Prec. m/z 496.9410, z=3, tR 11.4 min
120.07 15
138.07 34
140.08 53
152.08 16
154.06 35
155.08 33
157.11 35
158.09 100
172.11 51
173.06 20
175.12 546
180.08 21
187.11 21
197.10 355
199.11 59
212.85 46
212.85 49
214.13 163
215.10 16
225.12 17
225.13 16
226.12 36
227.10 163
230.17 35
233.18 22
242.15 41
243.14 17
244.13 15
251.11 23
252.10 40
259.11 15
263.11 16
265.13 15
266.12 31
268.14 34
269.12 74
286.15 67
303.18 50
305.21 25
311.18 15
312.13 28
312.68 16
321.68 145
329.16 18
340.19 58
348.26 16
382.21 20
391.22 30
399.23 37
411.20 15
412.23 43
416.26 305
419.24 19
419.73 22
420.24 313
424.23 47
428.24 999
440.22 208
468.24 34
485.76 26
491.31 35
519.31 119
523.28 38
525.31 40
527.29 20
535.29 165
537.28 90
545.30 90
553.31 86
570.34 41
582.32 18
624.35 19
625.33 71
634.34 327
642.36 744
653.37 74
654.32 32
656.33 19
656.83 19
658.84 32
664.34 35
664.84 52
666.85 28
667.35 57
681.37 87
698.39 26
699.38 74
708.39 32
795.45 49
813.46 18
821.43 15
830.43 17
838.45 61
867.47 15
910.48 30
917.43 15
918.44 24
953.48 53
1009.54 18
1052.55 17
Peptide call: [TMTpro]-DVDGRPEIQR
ID confidence: secure
PTMs: a TMTpro tag on the N-terminus
Molecular formula: C56[13C]7H106N18[15N]2O21
Calculated mass: 1487.8017 Da
Protein: CKLF-like MARVEL transmembrane domain containing 4 (Cmtm4, A0ABK0L8K2)
Observed mass: 1487.801 Da
Identified fragments: 157.11 y1-H2O+, 158.09 y1-NH3+, 173.06 internal DG, 175.12 y1+, 187.11 internal VD-CO, 199.11 internal PE-CO, 214.13 internal GR, 215.10 internal VD, 227.10 internal PE, 242.15 internal IQ, 286.15 y2-NH3+, 303.18 y2+, 305.21 whole tag, 311.18 internal GRP, 312.68 y5-H2O++, 321.68 y5++, 329.16 internal DGR, 340.19 internal PEI, 391.22 y6-NH3++, 399.23 y3-NH3+, 416.26 y3+, 419.24 y7-H2O++, 419.73 y7-NH3++, 420.24 b1+, 424.23 b5++, 428.24 y7++, 440.22 internal GRPE, 468.24 internal PEIQ, 485.76 y8++, 491.31 a2+, 519.31 b2+, 527.29 y4-H2O+, 535.29 y9++, 537.28 b7++, 545.30 y4+, 624.35 y5-H2O+, 625.33 y5-NH3+, 634.34 b3+, 642.36 y5+, 830.43 b5-NH3+, 838.45 y7-NH3+, 953.48 y8-NH3+, 1052.55 y9-NH3+

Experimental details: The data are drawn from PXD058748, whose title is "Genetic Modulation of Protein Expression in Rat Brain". Source organism: Rattus norvegicus. The sample: material: whole brain. Protease used: trypsin. Data were collected with HCD fragmentation on Orbitrap Fusion.